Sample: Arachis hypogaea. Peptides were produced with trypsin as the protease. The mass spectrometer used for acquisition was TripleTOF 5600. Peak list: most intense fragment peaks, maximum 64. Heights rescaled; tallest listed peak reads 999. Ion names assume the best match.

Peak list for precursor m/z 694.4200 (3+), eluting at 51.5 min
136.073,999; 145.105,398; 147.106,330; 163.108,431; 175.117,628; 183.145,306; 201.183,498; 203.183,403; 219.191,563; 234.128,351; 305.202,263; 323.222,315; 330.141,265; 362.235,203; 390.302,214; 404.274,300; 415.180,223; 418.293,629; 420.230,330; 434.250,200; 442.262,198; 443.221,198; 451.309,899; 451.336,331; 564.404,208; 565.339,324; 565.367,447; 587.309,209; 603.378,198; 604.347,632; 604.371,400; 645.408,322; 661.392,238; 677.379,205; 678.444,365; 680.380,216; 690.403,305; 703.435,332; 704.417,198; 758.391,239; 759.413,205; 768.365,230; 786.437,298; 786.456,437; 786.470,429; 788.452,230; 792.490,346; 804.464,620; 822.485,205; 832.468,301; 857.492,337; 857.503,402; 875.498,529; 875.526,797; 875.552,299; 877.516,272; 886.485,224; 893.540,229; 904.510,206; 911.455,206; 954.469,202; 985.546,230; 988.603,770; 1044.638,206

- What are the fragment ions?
  565.37 is y2 +NK(itraq8); 678.44 is y3 +L; 792.49 is y4 +N; 893.54 is y5 +T; 832.47 is y13^2; 418.29 is b1 +(itraq8)-L; 604.37 is b3 +GE; 703.44 is b4 +V; 804.46 is b5 +T; 875.53 is b6 +A; 988.60 is b7 +L; 786.47 is b5-18; 857.50 is b6-18; 390.30 is a1

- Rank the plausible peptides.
  (itraq8)-LGEVTALVTTNLNK(itraq8)
Estimated confidence: 0.99

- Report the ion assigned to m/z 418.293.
  Ion: b1. m/z: 418.293. Corresponds to the first residue (L), charge 1+.

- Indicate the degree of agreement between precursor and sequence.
  From the calculated m/z, 694.4191, an error of +1.4 ppm follows.